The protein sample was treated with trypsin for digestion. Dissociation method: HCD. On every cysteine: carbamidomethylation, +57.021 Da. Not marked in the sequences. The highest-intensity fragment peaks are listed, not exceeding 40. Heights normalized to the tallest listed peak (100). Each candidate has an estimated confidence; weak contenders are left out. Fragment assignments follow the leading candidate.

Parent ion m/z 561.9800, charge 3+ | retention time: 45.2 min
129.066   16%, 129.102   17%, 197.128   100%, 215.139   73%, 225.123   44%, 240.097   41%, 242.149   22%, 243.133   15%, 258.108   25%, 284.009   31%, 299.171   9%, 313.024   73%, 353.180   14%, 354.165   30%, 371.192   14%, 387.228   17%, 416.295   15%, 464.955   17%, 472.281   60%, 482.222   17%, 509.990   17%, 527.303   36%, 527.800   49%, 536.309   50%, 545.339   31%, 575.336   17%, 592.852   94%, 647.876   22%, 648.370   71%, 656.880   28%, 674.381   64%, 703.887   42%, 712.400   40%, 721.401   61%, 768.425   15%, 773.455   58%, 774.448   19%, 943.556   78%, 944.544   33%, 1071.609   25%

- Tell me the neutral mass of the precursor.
  1682.918 Da, calculated as (m/z − 1.00728) × 3.

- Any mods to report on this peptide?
  No.

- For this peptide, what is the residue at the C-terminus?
  Residue: lysine (K).

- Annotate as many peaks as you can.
  m/z 416.30: y3
m/z 545.34: y4
m/z 674.38: y5
m/z 773.46: y6
m/z 387.23: y6 2+
m/z 943.56: y8
m/z 472.28: y8 2+
m/z 1071.61: y9
m/z 536.31: y9 2+
m/z 592.85: y10 2+
m/z 656.88: y11 2+
m/z 721.40: y12 2+
m/z 243.13: b2
m/z 129.10: y1-H2O
m/z 527.30: y9-H2O 2+
m/z 527.80: y9-NH3 2+
m/z 647.88: y11-H2O 2+
m/z 648.37: y11-NH3 2+
m/z 712.40: y12-H2O 2+
m/z 225.12: b2-H2O
m/z 354.17: b3-H2O
m/z 482.22: b4-H2O
m/z 215.14: a2
m/z 240.10: int. EQ-H2O
m/z 242.15: int. QL
m/z 258.11: int. EQ
m/z 299.17: int. LQG
m/z 353.18: int. LEQ-H2O
m/z 371.19: int. LEQ

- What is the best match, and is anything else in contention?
  ELEQLQGLVEERLK - 99%

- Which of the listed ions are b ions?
  b2.

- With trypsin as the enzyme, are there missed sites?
  Count: 1. Location: after R12.